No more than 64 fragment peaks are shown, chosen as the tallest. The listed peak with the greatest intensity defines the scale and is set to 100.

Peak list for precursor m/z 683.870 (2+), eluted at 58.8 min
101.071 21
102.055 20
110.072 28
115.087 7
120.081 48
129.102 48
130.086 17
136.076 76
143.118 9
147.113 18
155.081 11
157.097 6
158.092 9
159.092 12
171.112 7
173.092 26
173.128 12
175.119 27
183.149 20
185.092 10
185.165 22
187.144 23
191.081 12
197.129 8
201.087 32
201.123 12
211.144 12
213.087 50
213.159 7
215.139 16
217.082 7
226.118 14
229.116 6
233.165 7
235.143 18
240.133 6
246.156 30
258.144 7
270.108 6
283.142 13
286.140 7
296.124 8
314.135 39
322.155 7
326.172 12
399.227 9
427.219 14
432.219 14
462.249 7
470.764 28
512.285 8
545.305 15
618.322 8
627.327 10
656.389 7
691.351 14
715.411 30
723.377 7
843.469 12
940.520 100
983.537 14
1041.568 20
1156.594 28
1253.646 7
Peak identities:
940.520,y9
314.135,int(PDT)
715.411,y7
246.156,y2
470.764,y9(2+)
1156.594,y11
175.119,y1
101.071,imm(Q)
102.055,imm(E)
183.149,a2
1041.568,y10
545.305,y5
432.219,y4
427.219,b4
283.142,int(PQG)
843.469,y8
326.172,b3
211.144,b2
627.327,y12(2+)
399.227,a4
158.092,y1-NH3
296.124,int(PDT-H2O)
618.322,y12-H2O(2+)
512.285,y10-H2O(2+)
1253.646,y12
462.249,y9-NH3(2+)
Sequence: LPDTPQGLLGEAR (99%)
Mods: none | Elemental formula: C59H99N17O20 | Calculated monoisotopic mass: 1365.7252 Da | Explained intensity: 45% | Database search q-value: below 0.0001 | Source protein: Endoglin (ENG, P17813) | Residues: 292-304 | Precursor neutral mass: 1365.725 Da

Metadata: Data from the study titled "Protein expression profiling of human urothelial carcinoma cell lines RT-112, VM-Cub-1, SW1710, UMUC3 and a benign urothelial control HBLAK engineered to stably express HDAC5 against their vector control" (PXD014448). Sample origin: Homo sapiens. Sample details: strain: UM-UC-3; material: cultured cells; genotype: HDAC5 overexpression (lentiviral); health: urothelial carcinoma; medium: DMEM GlutaMAX with 10% fetal calf serum. Peptides were produced with trypsin as the protease. For these measurements the instrument was Q Exactive and fragmentation was done by HCD.